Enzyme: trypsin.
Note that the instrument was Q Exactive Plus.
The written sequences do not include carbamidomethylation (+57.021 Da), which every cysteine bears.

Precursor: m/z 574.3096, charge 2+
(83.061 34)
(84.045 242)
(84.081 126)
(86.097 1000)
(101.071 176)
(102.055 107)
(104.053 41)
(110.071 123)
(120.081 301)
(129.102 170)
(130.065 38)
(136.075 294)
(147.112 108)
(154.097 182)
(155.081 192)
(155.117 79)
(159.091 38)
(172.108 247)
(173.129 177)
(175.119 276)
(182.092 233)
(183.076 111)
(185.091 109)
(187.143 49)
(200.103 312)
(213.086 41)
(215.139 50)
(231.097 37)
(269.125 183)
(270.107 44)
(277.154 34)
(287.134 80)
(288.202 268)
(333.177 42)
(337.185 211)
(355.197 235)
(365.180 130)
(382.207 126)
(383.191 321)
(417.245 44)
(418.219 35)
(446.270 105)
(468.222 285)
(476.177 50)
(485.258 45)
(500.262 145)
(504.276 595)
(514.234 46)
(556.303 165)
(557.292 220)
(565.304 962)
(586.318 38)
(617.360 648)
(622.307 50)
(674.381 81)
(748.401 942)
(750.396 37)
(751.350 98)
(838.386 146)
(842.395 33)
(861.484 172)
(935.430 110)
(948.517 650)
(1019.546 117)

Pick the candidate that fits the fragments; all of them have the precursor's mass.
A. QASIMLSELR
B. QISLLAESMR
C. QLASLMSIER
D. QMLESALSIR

Selected: A, QASIMLSELR. In terms of matched b and y ions, the counts are 11 for A, 2 for B, 6 for C and 3 for D.

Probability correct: 99%
Fragment annotation: y1 +R at 175.119, y2 +L at 288.202, y3 +E at 417.245, y4 +S at 504.276, y5 +L at 617.360, y6 +M at 748.401, y7 +I at 861.484, y8 +S at 948.517, y9 +A at 1019.546, b2 +QA at 200.103, b3 +S at 287.134, b2-H2O at 182.092, b2-NH3 at 183.076, b3-H2O at 269.125, b3-NH3 at 270.107, b4-H2O at 382.207, b4-NH3 at 383.191, b5-NH3 at 514.234, a1 at 101.071, a2 at 172.108, precursor-H2O 2+ at 565.304, Imm-E-H2O at 84.045, Imm-L/I at 86.097, Imm-E at 102.055, Imm-M at 104.053